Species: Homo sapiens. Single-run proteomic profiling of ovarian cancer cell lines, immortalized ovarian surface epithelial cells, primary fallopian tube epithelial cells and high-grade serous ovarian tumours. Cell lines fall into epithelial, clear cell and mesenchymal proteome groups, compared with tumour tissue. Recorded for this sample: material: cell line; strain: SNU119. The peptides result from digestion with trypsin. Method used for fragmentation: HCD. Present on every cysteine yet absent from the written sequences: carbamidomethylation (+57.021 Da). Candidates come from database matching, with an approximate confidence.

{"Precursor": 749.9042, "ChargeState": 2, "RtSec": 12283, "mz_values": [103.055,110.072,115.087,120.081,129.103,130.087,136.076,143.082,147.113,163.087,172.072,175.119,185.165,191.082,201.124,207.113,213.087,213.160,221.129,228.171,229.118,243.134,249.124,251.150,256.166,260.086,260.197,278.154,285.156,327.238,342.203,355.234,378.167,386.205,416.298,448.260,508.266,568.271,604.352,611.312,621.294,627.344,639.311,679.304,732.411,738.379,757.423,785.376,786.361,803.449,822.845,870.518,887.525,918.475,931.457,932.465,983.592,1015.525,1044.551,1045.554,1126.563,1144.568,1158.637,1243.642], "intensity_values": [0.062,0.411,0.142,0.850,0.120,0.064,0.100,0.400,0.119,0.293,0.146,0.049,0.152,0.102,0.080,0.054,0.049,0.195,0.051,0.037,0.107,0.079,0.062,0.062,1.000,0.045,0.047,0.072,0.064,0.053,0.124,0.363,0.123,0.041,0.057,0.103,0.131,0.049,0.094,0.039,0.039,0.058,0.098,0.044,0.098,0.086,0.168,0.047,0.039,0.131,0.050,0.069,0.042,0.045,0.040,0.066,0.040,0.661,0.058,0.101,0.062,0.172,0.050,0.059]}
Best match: [+43.0058]-VLVEPDAGAGVAVMK
ID confidence: confident, 99%
Modifications: carbamylation on the N-terminus; Error: +5.2 ppm; Explained intensity: 55%; Source protein: Enoyl-CoA delta isomerase 1, mitochondrial (ECI1, P42126); Residues: 47-61; Residues the ladder does not order: G8-A9, G10-V11, A12-V13
Fragment matches:
- 115.087: a1
- 129.103: y1-18
- 130.087: y1-17
- 143.082: b1
- 147.113: y1
- 185.165: int(LV-28)
- 201.124: int(VE-28)
- 213.087: int(PD)
- 213.160: int(LV)
- 228.171: a2
- 229.118: int(VE)
- 256.166: b2
- 278.154: y2
- 285.156: int(GAGV)
- 327.238: a3
- 342.203: int(LVE)
- 355.234: b3
- 448.260: y4
- 508.266: y11^2
- 604.352: y6
- 732.411: y8
- 803.449: y9
- 918.475: y10
- 1015.525: y11
- 1126.563: y12-18
- 1144.568: y12
- 1243.642: y13